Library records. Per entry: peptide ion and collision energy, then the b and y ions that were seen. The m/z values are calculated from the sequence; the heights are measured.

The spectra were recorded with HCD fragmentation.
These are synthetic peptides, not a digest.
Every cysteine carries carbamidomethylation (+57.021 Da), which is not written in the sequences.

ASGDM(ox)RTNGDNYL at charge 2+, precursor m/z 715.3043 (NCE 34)
m/z 132.10 abundance 26 annotation y1
m/z 159.08 abundance 49 annotation b2
m/z 216.10 abundance 6 annotation b3
m/z 295.17 abundance 85 annotation y2
m/z 331.12 abundance 15 annotation b4
m/z 511.20 abundance 22 annotation b10^2+
m/z 568.23 abundance 28 annotation b11^2+
m/z 634.26 abundance 14 annotation b6
m/z 649.76 abundance 17 annotation b12^2+
m/z 735.31 abundance 11 annotation b7
m/z 849.35 abundance 26 annotation b8
m/z 906.37 abundance 14 annotation b9
m/z 952.45 abundance 6 annotation y8
m/z 1021.40 abundance 75 annotation b10
m/z 1135.44 abundance 100 annotation b11
m/z 1271.53 abundance 7 annotation y11
m/z 1298.51 abundance 8 annotation b12

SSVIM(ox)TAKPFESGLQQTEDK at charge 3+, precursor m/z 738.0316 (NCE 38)
m/z 147.11 abundance 61 annotation y1
m/z 175.07 abundance 53 annotation b2
m/z 262.14 abundance 80 annotation y2
m/z 274.14 abundance 53 annotation b3
m/z 387.22 abundance 8 annotation b4
m/z 391.18 abundance 27 annotation y3
m/z 431.22 abundance 6 annotation y7^2+
m/z 466.25 abundance 4 annotation b9^2+
m/z 492.23 abundance 73 annotation y4
m/z 620.29 abundance 41 annotation y5
m/z 689.83 abundance 16 annotation y12^2+
m/z 748.35 abundance 51 annotation y6
m/z 753.88 abundance 16 annotation y13^2+
m/z 839.92 abundance 6 annotation y15^2+
m/z 861.43 abundance 20 annotation y7
m/z 913.44 abundance 10 annotation y16^2+
m/z 918.45 abundance 45 annotation y8
m/z 1005.48 abundance 57 annotation y9
m/z 1134.53 abundance 22 annotation y10
m/z 1281.60 abundance 22 annotation y11
m/z 1378.65 abundance 100 annotation y12

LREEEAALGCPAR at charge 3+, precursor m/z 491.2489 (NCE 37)
m/z 172.11 abundance 3 annotation y3^2+
m/z 175.12 abundance 17 annotation y1
m/z 246.16 abundance 3 annotation y2
m/z 252.12 abundance 3 annotation y4^2+
m/z 270.19 abundance 3 annotation b2
m/z 329.16 abundance 2 annotation b5^2+
m/z 343.21 abundance 37 annotation y3
m/z 364.68 abundance 2 annotation b6^2+
m/z 399.24 abundance 2 annotation b3
m/z 503.24 abundance 18 annotation y4
m/z 528.28 abundance 9 annotation b4
m/z 560.26 abundance 100 annotation y5
m/z 657.32 abundance 34 annotation b5
m/z 673.35 abundance 28 annotation y6
m/z 728.36 abundance 41 annotation b6
m/z 744.38 abundance 8 annotation y7
m/z 799.39 abundance 52 annotation b7
m/z 815.42 abundance 1 annotation y8
m/z 912.48 abundance 2 annotation b8
m/z 969.50 abundance 3 annotation b9

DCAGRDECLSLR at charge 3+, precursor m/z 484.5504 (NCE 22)
m/z 276.06 abundance 14 annotation b2
m/z 324.68 abundance 1 annotation y5^2+
m/z 347.10 abundance 2 annotation b3
m/z 375.24 abundance 7 annotation y3
m/z 402.65 abundance 2 annotation b7^2+
m/z 482.67 abundance 2 annotation b8^2+
m/z 488.32 abundance 5 annotation y4
m/z 553.27 abundance 34 annotation y9^2+
m/z 588.79 abundance 100 annotation y10^2+
m/z 648.35 abundance 3 annotation y5
m/z 668.81 abundance 2 annotation y11^2+
m/z 804.29 abundance 1 annotation b7

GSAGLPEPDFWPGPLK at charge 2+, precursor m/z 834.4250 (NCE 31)
m/z 145.06 abundance 2 annotation b2
m/z 147.11 abundance 1 annotation y1
m/z 216.10 abundance 6 annotation b3
m/z 273.12 abundance 29 annotation b4
m/z 357.25 abundance 5 annotation y3
m/z 386.20 abundance 14 annotation b5
m/z 414.27 abundance 4 annotation y4
m/z 511.32 abundance 87 annotation y5
m/z 528.78 abundance 19 annotation y9^2+
m/z 612.30 abundance 2 annotation b7
m/z 641.83 abundance 13 annotation y11^2+
m/z 697.40 abundance 13 annotation y6
m/z 844.47 abundance 14 annotation y7
m/z 959.50 abundance 3 annotation y8
m/z 1056.55 abundance 70 annotation y9
m/z 1185.59 abundance 6 annotation y10
m/z 1282.65 abundance 100 annotation y11
m/z 1395.73 abundance 1 annotation y12

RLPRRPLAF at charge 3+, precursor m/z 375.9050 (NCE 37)
m/z 166.09 abundance 100 annotation y1
m/z 237.12 abundance 12 annotation y2
m/z 262.18 abundance 12 annotation b4^2+
m/z 270.19 abundance 27 annotation b2
m/z 302.18 abundance 10 annotation y5^2+
m/z 340.23 abundance 5 annotation b5^2+
m/z 367.25 abundance 5 annotation b3
m/z 380.23 abundance 36 annotation y6^2+
m/z 388.75 abundance 8 annotation b6^2+
m/z 428.76 abundance 15 annotation y7^2+
m/z 445.30 abundance 10 annotation b7^2+
m/z 485.30 abundance 15 annotation y8^2+
m/z 523.35 abundance 5 annotation b4
m/z 603.36 abundance 17 annotation y5

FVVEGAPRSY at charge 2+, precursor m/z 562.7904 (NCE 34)
m/z 182.08 abundance 36 annotation y1
m/z 247.14 abundance 71 annotation b2
m/z 269.11 abundance 1 annotation y2
m/z 346.21 abundance 7 annotation b3
m/z 425.21 abundance 2 annotation y3
m/z 522.27 abundance 27 annotation y4
m/z 593.30 abundance 9 annotation y5
m/z 650.33 abundance 87 annotation y6
m/z 779.37 abundance 71 annotation y7
m/z 878.44 abundance 100 annotation y8
m/z 977.51 abundance 6 annotation y9

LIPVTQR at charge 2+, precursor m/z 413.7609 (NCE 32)
m/z 175.12 abundance 18 annotation y1
m/z 227.18 abundance 6 annotation b2
m/z 300.68 abundance 79 annotation y5^2+
m/z 357.22 abundance 3 annotation y6^2+
m/z 503.29 abundance 34 annotation y4
m/z 600.35 abundance 100 annotation y5
m/z 713.43 abundance 2 annotation y6

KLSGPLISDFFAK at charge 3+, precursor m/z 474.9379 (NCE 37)
m/z 147.11 abundance 27 annotation y1
m/z 183.11 abundance 2 annotation y3^2+
m/z 218.15 abundance 59 annotation y2
m/z 242.15 abundance 2 annotation b5^2+
m/z 242.19 abundance 7 annotation b2
m/z 329.22 abundance 5 annotation b3
m/z 365.22 abundance 46 annotation y3
m/z 386.24 abundance 85 annotation b4
m/z 483.29 abundance 31 annotation b5
m/z 512.29 abundance 51 annotation y4
m/z 596.38 abundance 100 annotation b6
m/z 627.31 abundance 22 annotation y5
m/z 709.46 abundance 6 annotation b7
m/z 714.35 abundance 93 annotation y6
m/z 827.43 abundance 16 annotation y7
m/z 911.52 abundance 1 annotation b9
m/z 940.51 abundance 2 annotation y8

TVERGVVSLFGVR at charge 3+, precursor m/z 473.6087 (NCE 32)
m/z 175.12 abundance 18 annotation y1
m/z 201.12 abundance 14 annotation b2
m/z 239.64 abundance 7 annotation y4^2+
m/z 274.19 abundance 4 annotation y2
m/z 321.68 abundance 3 annotation b6^2+
m/z 331.21 abundance 46 annotation y3
m/z 371.22 abundance 2 annotation b7^2+
m/z 414.73 abundance 2 annotation b8^2+
m/z 478.28 abundance 100 annotation y4
m/z 486.27 abundance 4 annotation b4
m/z 543.29 abundance 8 annotation b5
m/z 545.33 abundance 7 annotation y10^2+
m/z 591.36 abundance 27 annotation y5
m/z 609.85 abundance 60 annotation y11^2+
m/z 642.36 abundance 47 annotation b6
m/z 659.39 abundance 15 annotation y12^2+
m/z 678.39 abundance 61 annotation y6
m/z 741.43 abundance 20 annotation b7
m/z 777.46 abundance 8 annotation y7
m/z 828.46 abundance 28 annotation b8
m/z 933.55 abundance 2 annotation y9
m/z 941.54 abundance 10 annotation b9